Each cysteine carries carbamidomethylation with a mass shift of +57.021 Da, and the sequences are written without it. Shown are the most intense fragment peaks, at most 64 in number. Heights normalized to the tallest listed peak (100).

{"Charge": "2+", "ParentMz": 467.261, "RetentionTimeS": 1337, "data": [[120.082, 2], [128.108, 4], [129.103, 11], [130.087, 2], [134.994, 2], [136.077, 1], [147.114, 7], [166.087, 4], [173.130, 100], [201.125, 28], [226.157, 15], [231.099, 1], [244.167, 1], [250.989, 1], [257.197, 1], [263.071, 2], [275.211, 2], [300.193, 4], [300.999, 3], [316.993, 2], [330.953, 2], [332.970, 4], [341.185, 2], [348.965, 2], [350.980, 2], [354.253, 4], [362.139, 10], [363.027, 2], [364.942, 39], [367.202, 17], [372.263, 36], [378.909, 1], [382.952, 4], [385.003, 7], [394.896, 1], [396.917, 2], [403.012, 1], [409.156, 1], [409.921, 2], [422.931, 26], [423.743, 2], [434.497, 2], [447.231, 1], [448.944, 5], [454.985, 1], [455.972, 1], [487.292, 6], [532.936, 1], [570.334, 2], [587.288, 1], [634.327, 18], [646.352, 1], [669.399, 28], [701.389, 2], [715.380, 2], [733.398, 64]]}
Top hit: SIVM[+15.9949]DPKK
Match probability: 0.99
Chemical formula: C40H72N10O13S
Taxon: Homo sapiens
Measured neutral mass: 932.507 Da
Order not fixed by the main ion series: none
What each peak is:
mz,ion
129.103,y1-H2O
130.087,y1-NH3
147.114,y1
173.130,a2
201.125,b2
226.157,int(PK)
257.197,y2-H2O
263.071,int(M[+15.9949]D)
275.211,y2
300.193,b3
341.185,int(DPK)
354.253,y3-H2O
362.139,int(VM[+15.9949]D)
367.202,y6²⁺
372.263,y3
423.743,y7²⁺
447.231,b4
487.292,y4
634.327,y5
669.399,y6-CH4SO
715.380,y6-H2O
733.398,y6

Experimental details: The material is from Homo sapiens. The technique used to fragment the peptides was HCD.